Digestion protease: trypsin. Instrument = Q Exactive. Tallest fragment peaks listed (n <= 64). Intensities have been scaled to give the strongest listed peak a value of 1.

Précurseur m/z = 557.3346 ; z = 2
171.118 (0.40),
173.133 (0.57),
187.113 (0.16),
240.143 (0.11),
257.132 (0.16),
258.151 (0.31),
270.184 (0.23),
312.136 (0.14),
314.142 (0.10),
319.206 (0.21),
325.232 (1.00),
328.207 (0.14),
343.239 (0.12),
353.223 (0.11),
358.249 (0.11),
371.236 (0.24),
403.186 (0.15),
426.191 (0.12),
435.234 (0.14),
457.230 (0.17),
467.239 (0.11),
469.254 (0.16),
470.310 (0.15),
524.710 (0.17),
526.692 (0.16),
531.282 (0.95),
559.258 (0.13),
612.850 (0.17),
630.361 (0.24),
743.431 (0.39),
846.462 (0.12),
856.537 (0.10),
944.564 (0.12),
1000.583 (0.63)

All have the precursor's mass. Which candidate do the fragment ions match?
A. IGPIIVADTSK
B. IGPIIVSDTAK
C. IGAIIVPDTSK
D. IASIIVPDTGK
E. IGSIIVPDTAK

E, peptide IGSIIVPDTAK.

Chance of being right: 0.99
Fragment matches:
b2 171.118
b3-H2O 240.143
b3 258.151
internal PDT 314.142
y3 319.206
a4 343.239
b4-H2O 353.223
b4 371.236
y5 531.282
y6 630.361
y7 743.431
y8 856.537
y10 1000.583